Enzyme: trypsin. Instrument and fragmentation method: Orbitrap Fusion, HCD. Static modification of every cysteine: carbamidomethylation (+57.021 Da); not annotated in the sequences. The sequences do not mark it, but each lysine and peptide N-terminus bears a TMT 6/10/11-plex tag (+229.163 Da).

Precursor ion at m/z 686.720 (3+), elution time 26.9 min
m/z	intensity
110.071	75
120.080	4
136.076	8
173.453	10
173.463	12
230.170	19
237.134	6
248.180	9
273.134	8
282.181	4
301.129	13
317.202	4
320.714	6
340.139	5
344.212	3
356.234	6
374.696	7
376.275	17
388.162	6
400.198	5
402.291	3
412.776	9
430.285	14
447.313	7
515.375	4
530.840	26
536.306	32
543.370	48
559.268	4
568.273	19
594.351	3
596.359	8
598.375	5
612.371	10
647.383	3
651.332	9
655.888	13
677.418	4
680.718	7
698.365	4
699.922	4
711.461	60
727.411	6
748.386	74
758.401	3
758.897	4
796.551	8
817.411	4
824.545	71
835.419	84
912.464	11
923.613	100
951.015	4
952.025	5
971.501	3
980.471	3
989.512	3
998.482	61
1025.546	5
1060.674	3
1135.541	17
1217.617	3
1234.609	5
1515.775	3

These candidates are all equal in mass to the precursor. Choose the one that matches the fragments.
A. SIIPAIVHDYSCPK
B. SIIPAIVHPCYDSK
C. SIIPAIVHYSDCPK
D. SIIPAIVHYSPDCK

(D)
Matched b and y fragment ions: 15 for A, 15 for B, 20 for C and 22 for D.

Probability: 0.99
Peak assignments:
- 110.071: Imm-H
- 136.076: Imm-Y
- 230.170: intact tag
- 237.134: int VH
- 273.134: int HY-CO
- 282.181: int IPA
- 301.129: int HY
- 317.202: b1
- 374.696: y4++
- 376.275: y1
- 388.162: int HYS
- 400.198: int VHY
- 402.291: a2
- 430.285: b2
- 515.375: a3
- 530.840: b8++
- 536.306: y2
- 543.370: b3
- 559.268: y7-H2O++
- 568.273: y7++
- 612.371: b9++
- 651.332: y3
- 655.888: b10++
- 680.718: precursor-H2O+++
- 711.461: b5
- 748.386: y4
- 758.401: y11++
- 758.897: y11++ iso1
- 796.551: a6
- 817.411: y5-H2O
- 824.545: b6
- 835.419: y5
- 923.613: b7
- 980.471: y6-H2O
- 998.482: y6
- 1060.674: b8
- 1135.541: y7
- 1234.609: y8
- 1515.775: y11